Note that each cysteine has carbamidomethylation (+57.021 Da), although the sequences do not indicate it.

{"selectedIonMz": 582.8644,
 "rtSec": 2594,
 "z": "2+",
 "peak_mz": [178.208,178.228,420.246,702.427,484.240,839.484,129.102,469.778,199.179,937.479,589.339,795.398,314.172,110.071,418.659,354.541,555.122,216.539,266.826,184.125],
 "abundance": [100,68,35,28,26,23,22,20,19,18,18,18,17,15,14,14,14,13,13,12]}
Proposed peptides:
1. LLVHLK[GG]ATR (0.99)
Calculated monoisotopic mass: 1163.7139 Da | Cleavages seen: 4 of 8 | Protein: Splicing factor 3B subunit 2 (SF3B2, Q13435) | Location: 487-495 | Organism: Homo sapiens | Order not fixed by the main ion series: K6-R9
Marked peaks:
  110.07 immonium H
  199.18 a2
  420.25 y6²⁺
  469.78 y7²⁺
  589.34 y4
  702.43 y5
  839.48 y6

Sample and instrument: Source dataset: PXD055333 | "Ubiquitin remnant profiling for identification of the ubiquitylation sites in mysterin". The sample under study is from Homo sapiens. Sample details: strain: HEK293T; material: cells; genotype: mysterin wild type overexpression; extract: K-ε-GG ubiquitin remnant peptide enrichment. Digestion: trypsin. The spectra come from Orbitrap Fusion Lumos, and fragmentation was by HCD.